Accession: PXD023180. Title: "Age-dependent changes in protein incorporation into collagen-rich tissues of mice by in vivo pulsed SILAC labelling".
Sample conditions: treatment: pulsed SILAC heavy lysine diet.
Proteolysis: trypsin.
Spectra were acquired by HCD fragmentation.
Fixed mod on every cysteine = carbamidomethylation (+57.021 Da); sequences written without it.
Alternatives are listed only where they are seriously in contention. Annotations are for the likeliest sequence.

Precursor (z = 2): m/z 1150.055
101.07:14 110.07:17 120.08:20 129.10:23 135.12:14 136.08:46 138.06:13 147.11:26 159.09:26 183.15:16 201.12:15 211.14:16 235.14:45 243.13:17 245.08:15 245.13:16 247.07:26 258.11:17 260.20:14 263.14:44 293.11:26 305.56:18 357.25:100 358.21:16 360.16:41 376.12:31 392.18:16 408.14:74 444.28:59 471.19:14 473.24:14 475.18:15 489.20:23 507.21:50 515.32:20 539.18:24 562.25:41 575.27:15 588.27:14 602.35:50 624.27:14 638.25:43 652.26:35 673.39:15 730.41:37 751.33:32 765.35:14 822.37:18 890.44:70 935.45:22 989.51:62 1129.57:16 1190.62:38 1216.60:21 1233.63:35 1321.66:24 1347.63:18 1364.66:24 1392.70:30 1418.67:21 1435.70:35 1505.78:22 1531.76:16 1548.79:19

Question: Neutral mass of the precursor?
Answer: The expression (m/z − 1.00728) × 2 evaluates to 2298.095 Da.

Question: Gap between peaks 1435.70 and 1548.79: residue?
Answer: The two peaks differ by 113.09; this matches leucine or isoleucine (L/I), residue mass 113.08.

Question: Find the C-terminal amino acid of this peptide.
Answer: The residue is lysine (K).

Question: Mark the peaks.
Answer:
| m/z | ion |
|---|---|
| 147.11 | y1+ |
| 260.20 | y2+ |
| 357.25 | y3+ |
| 444.28 | y4+ |
| 515.32 | y5+ |
| 602.35 | y6+ |
| 673.39 | y7+ |
| 730.41 | y8+ |
| 890.44 | y9+ |
| 989.51 | y10+ |
| 1233.63 | y12+ |
| 1364.66 | y13+ |
| 1435.70 | y14+ |
| 1548.79 | y15+ |
| 263.14 | b2+ |
| 392.18 | b3+ |
| 507.21 | b4+ |
| 638.25 | b5+ |
| 751.33 | b6+ |
| 935.45 | b8+ |
| 129.10 | y1-H2O+ |
| 1129.57 | y11-NH3+ |
| 1216.60 | y12-NH3+ |
| 1347.63 | y13-NH3+ |
| 1418.67 | y14-NH3+ |
| 1531.76 | y15-NH3+ |
| 489.20 | b4-H2O+ |
| 235.14 | a2+ |
| 183.15 | int. PL-CO |
| 211.14 | int. PL |
| 245.08 | int. ED |
| 245.13 | int. MI |
| 247.07 | int. DM |
| 293.11 | int. YE |
| 358.21 | int. MIL |
| 360.16 | int. DMI |
| 376.12 | int. EDM |
| 408.14 | int. YED |
| 473.24 | int. DMIL |
| 539.18 | int. YEDM |
| 136.08 | imm Y |

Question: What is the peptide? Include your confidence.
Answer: VYEDMILAMSR(cit)VCGASASPLK (confidence 90%)

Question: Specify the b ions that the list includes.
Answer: b2, b3, b4, b5, b6 and b8.

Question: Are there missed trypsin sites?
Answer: Zero missed sites.

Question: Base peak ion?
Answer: The peak at m/z 357.25 comes from y3+, that is, the last 3 residues (PLK), charge 1+.

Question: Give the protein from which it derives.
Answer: Myomesin 2 (Myom2, Q14BI5), residues 1219 to 1239.